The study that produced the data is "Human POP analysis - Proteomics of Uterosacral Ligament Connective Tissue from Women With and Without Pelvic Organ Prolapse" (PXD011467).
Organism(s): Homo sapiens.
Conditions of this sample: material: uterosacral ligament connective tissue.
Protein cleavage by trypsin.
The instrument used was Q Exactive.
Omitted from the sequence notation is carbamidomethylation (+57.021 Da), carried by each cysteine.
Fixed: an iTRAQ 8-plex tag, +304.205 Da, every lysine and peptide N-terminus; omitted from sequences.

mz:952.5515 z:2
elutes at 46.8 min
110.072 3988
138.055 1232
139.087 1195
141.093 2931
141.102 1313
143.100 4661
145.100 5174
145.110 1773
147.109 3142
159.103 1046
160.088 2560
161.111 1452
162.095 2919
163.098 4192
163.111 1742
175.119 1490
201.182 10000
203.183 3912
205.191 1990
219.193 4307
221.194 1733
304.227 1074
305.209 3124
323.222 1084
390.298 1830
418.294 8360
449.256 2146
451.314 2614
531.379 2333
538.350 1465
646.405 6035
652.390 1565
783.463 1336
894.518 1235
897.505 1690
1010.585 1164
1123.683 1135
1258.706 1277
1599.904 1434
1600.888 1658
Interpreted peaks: 451.314: y1 +K; 538.350: y2 +S; 652.390: y3 +N; 894.518: y5 +LE; 1258.706: y8 +HNL; 418.294: b1 +I; 531.379: b2 +L; 646.405: b3 +D; 783.463: b4 +H; 897.505: b5 +N; 449.256: b5 2+; 1010.585: b6 +L; 1123.683: b7 +L; 390.298: a1; 110.072: imm(H); 305.209: cleaved tag
Peptide call: ILDHNLLENSK, probability 99%
Modified residues: only the fixed ones
Mass error: -5.5 ppm
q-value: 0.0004
Organism: Homo sapiens
Order not shown by the fragments: none